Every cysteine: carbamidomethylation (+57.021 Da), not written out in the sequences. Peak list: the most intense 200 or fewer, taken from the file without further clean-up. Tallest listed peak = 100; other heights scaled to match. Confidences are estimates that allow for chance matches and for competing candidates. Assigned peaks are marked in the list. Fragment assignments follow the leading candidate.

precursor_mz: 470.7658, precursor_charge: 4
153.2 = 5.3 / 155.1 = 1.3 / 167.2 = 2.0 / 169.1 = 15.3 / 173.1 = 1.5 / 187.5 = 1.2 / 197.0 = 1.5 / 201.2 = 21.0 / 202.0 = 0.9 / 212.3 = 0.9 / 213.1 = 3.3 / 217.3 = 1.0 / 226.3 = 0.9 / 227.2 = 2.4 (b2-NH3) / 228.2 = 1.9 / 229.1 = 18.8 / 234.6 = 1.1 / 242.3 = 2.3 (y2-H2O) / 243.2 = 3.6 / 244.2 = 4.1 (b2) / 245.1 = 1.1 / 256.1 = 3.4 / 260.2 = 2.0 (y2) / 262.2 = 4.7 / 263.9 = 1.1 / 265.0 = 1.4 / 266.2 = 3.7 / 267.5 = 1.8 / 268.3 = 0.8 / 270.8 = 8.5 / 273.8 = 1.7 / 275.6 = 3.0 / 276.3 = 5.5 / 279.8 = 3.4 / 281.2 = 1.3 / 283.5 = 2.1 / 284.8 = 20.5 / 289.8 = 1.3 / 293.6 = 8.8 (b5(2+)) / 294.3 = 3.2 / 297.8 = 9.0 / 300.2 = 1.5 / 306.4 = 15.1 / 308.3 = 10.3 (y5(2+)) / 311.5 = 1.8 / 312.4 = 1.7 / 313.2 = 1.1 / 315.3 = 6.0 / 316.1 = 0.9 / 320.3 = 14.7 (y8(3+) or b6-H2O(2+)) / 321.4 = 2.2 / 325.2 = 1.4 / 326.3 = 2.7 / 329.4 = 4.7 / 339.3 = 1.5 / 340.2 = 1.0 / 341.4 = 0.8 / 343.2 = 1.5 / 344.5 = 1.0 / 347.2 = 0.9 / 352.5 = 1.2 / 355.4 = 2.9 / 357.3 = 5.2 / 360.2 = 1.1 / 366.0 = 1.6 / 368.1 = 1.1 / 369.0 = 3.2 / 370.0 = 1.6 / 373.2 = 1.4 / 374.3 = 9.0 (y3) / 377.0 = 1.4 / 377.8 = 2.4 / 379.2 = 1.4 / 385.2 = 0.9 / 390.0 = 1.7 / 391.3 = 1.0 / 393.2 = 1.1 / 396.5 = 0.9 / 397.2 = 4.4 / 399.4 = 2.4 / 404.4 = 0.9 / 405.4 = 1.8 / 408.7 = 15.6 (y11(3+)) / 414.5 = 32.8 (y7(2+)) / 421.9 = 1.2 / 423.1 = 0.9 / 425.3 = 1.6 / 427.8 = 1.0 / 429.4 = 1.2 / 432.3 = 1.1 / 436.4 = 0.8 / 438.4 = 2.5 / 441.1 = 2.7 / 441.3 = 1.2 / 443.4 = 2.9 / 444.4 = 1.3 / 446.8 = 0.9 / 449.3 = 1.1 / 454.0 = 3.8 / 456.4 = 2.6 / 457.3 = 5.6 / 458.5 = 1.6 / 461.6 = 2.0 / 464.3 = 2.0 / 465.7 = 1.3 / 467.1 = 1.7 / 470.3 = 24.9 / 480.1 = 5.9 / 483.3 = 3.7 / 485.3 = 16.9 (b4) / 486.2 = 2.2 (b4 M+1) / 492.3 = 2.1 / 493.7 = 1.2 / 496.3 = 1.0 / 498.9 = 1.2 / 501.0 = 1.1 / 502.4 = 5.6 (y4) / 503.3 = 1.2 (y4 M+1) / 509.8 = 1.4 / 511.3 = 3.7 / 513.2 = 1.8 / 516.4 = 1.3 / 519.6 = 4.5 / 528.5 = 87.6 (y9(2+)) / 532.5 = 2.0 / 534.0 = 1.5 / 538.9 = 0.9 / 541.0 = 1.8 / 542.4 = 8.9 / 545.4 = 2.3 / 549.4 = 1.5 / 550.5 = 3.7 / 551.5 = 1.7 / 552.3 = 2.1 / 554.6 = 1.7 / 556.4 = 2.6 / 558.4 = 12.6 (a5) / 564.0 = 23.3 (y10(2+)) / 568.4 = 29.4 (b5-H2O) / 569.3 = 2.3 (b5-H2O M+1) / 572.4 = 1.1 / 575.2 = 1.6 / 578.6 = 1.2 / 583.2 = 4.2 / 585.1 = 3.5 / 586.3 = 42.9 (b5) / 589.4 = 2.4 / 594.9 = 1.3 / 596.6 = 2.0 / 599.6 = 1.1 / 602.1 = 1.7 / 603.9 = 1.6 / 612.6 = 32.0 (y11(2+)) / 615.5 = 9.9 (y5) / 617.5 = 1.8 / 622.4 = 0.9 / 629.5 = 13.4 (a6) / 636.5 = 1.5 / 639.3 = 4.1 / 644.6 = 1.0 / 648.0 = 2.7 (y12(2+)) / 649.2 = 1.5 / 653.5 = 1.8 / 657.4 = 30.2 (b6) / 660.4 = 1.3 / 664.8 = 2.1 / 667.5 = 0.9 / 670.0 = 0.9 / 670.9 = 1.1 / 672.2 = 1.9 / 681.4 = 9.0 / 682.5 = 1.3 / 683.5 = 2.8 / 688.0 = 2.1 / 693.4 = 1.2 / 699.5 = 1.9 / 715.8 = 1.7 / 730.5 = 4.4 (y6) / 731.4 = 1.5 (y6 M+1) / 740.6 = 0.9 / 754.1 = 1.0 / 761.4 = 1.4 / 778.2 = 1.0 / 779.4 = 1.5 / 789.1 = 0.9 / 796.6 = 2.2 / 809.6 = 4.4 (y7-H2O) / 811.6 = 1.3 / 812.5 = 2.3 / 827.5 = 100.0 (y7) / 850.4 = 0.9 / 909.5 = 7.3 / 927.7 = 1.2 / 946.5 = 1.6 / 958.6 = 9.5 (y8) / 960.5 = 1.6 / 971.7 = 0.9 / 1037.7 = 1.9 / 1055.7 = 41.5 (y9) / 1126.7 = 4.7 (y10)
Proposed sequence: SRLQTAPAPMPDLKNIK
Confidence in the match: 0.99
Mods: none
Theoretical neutral mass: 1879.0350 Da
Error: -0.5 ppm
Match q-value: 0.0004
Protein: Microtubule-associated protein (LOC110082048, A0ABM5GRP7)
Position in protein: 433-449
Organism: Pogona vitticeps
Precursor neutral mass: 1879.034 Da

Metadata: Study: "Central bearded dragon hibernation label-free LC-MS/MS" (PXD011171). Species of origin: Pogona vitticeps. Proteolysis: trypsin. Note that the instrument was Orbitrap Fusion Lumos. Fragments were measured at unit resolution, so match them within 0.5 m/z.